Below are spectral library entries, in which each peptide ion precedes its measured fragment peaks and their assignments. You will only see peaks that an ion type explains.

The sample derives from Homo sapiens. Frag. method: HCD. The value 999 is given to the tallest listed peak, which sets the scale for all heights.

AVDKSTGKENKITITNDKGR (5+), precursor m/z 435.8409
102.055 [156] [imm. E]
143.118 [999] [a2]
171.113 [167] [b2]
175.119 [262] [y1]
232.140 [217] [y2]
345.679 [252] [y6^2]
360.234 [259] [y3]
452.745 [294] [y8^2]
475.264 [92] [y4]
509.294 [89] [y9^2]
579.814 [44] [b11^2]
587.986 [123] [y16^3]
589.304 [157] [y5]
690.353 [472] [y6]
904.488 [139] [y8]
Conf.: very strong

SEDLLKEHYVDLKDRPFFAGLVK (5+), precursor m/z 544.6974
102.055 [151] [imm. E]
110.071 [130] [imm. H]
120.081 [329] [imm. F]
129.102 [999] [y1-H2O]
130.086 [358] [y1-NH3]
136.076 [703] [imm. Y]
147.113 [450] [y1]
189.087 [778] [a2]
201.123 [451] [int(DL-CO)]
213.160 [80] [int(LV)]
217.082 [373] [b2]
229.118 [159] [int(DL)]
242.187 [68] [int(LK)]
245.078 [56] [int(ED)]
246.181 [127] [y2]
267.110 [59] [int(EH)]
332.108 [236] [b3]
416.288 [55] [y4]
445.192 [56] [b4]
464.278 [412] [y12^3]
517.809 [89] [y9^2]
558.273 [98] [b5]
575.324 [326] [y10^2]
635.685 [55] [y16^3]
639.373 [322] [y11^2]
665.319 [198] [b11^2]
695.911 [122] [y12^2]
721.396 [126] [y18^3]
753.424 [230] [y13^2]
759.093 [138] [y19^3]
802.962 [119] [y14^2]
803.462 [132] [y14^2+i]
884.487 [63] [y15^2]
Conf.: very strong